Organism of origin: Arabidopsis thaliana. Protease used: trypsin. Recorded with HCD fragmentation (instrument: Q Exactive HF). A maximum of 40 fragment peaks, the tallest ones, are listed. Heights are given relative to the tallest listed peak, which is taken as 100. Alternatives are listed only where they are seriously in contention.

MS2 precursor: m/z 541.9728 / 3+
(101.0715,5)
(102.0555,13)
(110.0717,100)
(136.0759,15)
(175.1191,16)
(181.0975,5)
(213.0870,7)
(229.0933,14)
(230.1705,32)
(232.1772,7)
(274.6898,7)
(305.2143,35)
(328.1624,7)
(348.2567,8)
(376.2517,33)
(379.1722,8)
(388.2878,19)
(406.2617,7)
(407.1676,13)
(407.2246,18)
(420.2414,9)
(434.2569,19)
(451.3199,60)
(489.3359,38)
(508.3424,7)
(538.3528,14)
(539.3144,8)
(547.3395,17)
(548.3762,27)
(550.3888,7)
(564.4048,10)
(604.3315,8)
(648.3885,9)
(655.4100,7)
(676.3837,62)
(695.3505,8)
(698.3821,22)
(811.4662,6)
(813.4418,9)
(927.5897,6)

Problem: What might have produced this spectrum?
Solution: [TMTpro]-ELEHIC[Carbamidomethyl]SK[TMTpro] (confident, 99%)

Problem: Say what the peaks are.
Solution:
- 102.0555: E immonium
- 110.0717: H immonium
- 305.2143: cleaved tag
- 406.2617: a1
- 407.2246: b4 2+
- 434.2569: b1
- 451.3199: y1
- 538.3528: y2
- 547.3395: b2
- 648.3885: a3
- 676.3837: b3
- 698.3821: y3
- 811.4662: y4
- 813.4418: b4

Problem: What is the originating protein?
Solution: Phosphoglucan, water dikinase, chloroplastic (GWD3, Q6ZY51), residues 325 to 332 (other genes whose proteins hold it: 4).